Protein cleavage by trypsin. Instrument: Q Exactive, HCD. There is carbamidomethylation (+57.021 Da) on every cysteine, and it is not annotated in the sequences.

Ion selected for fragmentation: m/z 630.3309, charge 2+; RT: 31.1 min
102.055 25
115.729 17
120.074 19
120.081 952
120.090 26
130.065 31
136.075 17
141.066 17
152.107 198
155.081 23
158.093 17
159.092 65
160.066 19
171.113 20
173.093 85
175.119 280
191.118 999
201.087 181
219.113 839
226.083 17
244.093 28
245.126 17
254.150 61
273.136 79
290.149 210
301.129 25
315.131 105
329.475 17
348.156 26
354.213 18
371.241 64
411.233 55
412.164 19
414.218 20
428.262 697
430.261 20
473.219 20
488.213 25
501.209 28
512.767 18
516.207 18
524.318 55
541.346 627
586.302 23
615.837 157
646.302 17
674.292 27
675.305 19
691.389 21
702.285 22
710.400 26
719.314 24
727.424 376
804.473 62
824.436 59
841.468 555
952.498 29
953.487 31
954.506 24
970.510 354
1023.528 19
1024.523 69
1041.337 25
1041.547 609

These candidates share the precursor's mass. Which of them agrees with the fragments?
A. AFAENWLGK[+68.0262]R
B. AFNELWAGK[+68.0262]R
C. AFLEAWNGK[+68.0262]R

A
Matching b and y ions: 11 for A, 5 for B and 5 for C.

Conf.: near certain, 99%
Ion assignments: 102.055 immonium E | 120.081 immonium F | 158.093 y1-NH3 | 159.092 immonium W | 171.113 int(LG) | 173.093 int(AE-CO) | 175.119 y1 | 191.118 a2 | 201.087 int(AE) | 219.113 b2 | 226.083 int(EN-H2O) | 244.093 int(EN) | 254.150 int(GK[+68.0262]) | 273.136 int(NW-CO) | 290.149 b3 | 301.129 int(NW) | 315.131 int(AEN) | 348.156 int(FAE) | 354.213 y2-NH3 | 371.241 y2 | 411.233 y3-NH3 | 428.262 y3 | 501.209 int(AENW) | 512.767 y8-NH3²⁺ | 516.207 b5-NH3 | 524.318 y4-NH3 | 541.346 y4 | 586.302 y9-NH3²⁺ | 702.285 b6-NH3 | 710.400 y5-NH3 | 719.314 b6 | 727.424 y5 | 824.436 y6-NH3 | 841.468 y6 | 952.498 y7-H2O | 953.487 y7-NH3 | 970.510 y7 | 1023.528 y8-H2O | 1024.523 y8-NH3 | 1041.547 y8